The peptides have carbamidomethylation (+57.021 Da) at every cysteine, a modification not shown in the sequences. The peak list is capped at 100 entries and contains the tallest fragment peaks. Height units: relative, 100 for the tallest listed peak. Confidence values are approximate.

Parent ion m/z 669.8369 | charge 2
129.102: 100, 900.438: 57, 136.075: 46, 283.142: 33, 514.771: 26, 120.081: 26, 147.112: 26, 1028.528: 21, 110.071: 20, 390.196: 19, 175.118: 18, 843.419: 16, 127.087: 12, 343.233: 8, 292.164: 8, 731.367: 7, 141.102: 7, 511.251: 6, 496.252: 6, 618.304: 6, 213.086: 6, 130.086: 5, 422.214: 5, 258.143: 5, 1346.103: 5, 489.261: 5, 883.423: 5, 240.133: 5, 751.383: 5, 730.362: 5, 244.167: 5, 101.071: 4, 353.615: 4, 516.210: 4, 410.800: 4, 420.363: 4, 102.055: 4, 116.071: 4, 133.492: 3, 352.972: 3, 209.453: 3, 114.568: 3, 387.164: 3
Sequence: FYKGPQEVNEK, probability 0.99
Mass error: -1.7 ppm
Matched intensity: 75%
Bond coverage: 7 of 10
Source protein: long-chain-fatty-acid--CoA ligase (MEDL_19201, A0A8S3R9D1)
Position in protein: 426-436
Species: Mytilus edulis
Interpreted peaks: imm. Q (101.071), imm. E (102.055), imm. F (120.081), y1-H2O+ (129.102), y1-NH3+ (130.086), imm. Y (136.075), y1+ (147.112), y2-H2O+ (258.143), a2+ (283.142), internal YK (292.164), y3+ (390.196), y7++ (422.214), y4+ (489.261), b4+ (496.252), y9++ (514.771), y5+ (618.304), y7+ (843.419), y8-NH3+ (883.423), y8+ (900.438), y9+ (1028.528)

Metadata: Origin (species): Mytilus edulis. Sample details: material: digestive gland mitochondria; extract: phosphoprotein enrichment; treatment: hypoxia-reoxygenation (10 min anoxia, 15 min reoxygenation). The digesting enzyme was trypsin. The measurements were made on Q Exactive.